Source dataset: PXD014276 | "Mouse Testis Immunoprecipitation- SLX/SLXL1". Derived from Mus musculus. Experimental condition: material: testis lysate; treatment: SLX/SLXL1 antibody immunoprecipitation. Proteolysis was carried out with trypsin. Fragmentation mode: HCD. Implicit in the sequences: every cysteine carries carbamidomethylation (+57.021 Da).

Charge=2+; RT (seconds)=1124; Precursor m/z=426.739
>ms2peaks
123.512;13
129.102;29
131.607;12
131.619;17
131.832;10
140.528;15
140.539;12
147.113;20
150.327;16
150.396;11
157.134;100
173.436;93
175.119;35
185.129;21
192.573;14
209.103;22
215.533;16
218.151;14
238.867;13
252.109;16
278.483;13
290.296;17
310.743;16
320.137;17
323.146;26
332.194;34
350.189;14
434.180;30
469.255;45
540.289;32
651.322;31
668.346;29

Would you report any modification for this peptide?
No, nothing to report.

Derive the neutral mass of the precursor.
Evaluating 2 × (m/z − 1.00728) gives 851.463 Da.

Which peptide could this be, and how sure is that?
ALQAHNAK (99%)

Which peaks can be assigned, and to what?
129.102  y1-H2O
147.113  y1
157.134  a2
185.129  b2
209.103  int AH
218.151  y2
252.109  int HN
323.146  int AHN
332.194  y3
469.255  y4
540.289  y5
651.322  y6-NH3
668.346  y6

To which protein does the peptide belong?
Dynein regulatory complex protein 1 (Drc1, Q3USS3), residues 247 to 254.